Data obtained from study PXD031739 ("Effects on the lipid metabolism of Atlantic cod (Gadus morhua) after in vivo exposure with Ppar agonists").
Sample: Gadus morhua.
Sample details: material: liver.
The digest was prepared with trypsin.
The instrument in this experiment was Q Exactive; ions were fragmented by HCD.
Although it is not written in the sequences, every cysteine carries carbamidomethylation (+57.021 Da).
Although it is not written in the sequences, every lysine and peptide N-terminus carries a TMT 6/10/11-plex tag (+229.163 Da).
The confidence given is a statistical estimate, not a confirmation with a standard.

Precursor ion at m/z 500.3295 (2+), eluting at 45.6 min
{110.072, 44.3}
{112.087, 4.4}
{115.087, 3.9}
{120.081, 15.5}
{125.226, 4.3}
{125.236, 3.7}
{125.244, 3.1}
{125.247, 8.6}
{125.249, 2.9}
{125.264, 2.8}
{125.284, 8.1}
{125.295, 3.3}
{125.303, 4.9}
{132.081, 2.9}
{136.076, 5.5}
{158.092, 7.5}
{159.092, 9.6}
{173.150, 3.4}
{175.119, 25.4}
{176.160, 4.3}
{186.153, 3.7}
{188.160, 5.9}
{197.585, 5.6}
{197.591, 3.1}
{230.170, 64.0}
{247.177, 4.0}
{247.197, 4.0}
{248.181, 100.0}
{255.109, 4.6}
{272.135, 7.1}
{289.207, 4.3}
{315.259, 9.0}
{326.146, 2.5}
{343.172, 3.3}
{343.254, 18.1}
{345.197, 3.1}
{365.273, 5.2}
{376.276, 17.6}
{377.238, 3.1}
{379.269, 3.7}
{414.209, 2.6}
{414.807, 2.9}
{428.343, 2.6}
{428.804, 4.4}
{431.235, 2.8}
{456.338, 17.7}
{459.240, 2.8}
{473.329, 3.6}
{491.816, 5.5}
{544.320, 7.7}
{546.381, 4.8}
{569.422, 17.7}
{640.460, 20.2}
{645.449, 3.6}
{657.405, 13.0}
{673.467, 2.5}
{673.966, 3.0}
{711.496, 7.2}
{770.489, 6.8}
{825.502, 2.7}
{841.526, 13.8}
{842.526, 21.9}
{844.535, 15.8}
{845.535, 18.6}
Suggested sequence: LILAANR (confidence 99%)
Molecular formula: C42[13C]4H83N12[15N]O11
Bonds covered: 6 of 6
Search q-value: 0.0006
Source protein: Transport and golgi organization 2 homolog (TANGO2, A0A8C4Z833)
Observed mass: 998.644 Da
Order not shown by the fragments: none
Peak labels:
y_1	175.119
y_4	431.235
y_5	544.320
y_6	657.405
b_1	343.254
b_2	456.338
b_3	569.422
b_4	640.460
b_5	711.496
y_1-17	158.092
y_2-17	272.135
y_3-17	343.172
y_4-17	414.209
a_1	315.259
a_2	428.343
precursor-17^2+	491.816
imm. R-17	112.087
intact tag	230.170